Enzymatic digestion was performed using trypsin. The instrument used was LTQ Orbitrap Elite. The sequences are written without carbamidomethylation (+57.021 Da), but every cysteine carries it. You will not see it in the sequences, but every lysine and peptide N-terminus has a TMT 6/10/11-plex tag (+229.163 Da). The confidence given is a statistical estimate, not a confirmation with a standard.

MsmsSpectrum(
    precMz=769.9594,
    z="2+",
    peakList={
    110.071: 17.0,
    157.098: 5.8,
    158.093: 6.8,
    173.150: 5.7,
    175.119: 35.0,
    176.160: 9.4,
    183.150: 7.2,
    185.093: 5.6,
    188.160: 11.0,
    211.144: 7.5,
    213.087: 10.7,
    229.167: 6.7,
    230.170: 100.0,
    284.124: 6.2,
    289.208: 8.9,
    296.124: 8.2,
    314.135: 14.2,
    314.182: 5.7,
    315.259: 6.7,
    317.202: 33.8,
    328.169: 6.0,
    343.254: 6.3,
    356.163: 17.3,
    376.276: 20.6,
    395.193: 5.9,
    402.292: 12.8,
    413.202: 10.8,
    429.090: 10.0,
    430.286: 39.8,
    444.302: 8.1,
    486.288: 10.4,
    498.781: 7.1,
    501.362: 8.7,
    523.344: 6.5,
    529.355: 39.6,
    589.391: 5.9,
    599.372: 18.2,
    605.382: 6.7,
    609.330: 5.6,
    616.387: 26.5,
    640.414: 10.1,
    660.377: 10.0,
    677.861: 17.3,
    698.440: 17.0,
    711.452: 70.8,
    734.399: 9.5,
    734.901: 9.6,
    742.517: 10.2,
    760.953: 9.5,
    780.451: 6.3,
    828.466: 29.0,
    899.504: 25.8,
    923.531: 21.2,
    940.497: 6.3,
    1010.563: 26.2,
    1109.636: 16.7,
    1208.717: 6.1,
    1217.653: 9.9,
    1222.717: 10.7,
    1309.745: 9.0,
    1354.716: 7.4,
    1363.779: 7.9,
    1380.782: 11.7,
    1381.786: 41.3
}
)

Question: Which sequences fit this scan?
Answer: {"SLVSPDAPLVGVR": "99%"}

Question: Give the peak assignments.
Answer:
* 157.098 = internal VG
* 158.093 = y1-NH3
* 175.119 = y1
* 183.150 = internal PL-CO
* 185.093 = internal SP
* 211.144 = internal PL
* 213.087 = internal PD
* 230.170 = cleaved tag
* 284.124 = internal PDA
* 289.208 = a1
* 314.182 = y3-NH3
* 317.202 = b1
* 402.292 = a2
* 430.286 = b2
* 501.362 = a3
* 529.355 = b3
* 616.387 = b4
* 640.414 = y6
* 711.452 = y7
* 760.953 = parent-H2O 2+
* 828.466 = b6
* 899.504 = b7
* 923.531 = y9
* 1010.563 = y10
* 1109.636 = b9
* 1208.717 = b10
* 1222.717 = y12